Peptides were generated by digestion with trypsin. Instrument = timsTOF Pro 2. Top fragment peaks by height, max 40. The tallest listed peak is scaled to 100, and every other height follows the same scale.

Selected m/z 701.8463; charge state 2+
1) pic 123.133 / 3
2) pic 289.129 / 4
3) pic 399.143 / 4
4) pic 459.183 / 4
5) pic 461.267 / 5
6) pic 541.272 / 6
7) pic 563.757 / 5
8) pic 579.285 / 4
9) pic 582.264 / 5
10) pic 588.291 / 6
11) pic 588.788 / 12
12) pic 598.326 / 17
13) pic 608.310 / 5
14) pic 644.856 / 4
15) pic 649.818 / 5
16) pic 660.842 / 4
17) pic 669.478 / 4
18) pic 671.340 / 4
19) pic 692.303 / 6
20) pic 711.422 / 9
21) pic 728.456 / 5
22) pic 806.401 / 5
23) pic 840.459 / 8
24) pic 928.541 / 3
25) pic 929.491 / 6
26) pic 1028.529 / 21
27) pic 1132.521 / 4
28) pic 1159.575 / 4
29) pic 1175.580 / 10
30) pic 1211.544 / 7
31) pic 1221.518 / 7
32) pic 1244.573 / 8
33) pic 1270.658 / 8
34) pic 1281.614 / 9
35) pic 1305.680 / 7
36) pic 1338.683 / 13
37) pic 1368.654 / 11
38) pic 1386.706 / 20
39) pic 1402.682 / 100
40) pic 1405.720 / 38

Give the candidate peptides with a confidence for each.
NLM(ox)TSEIHNTVK (99%)

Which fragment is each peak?
459.183: b4-NH3
461.267: y4
579.285: y10-H2O 2+
588.291: y10 2+
598.326: y5
692.303: b6
711.422: y6
840.459: y7
1028.529: y9
1175.580: y10
1270.658: y11-H2O

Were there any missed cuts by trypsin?
No.

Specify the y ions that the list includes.
y4, y5, y6, y7, y9 and y10.

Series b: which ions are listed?
b6.

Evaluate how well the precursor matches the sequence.
Compared with the calculated m/z (701.8534), the error amounts to -10.1 ppm.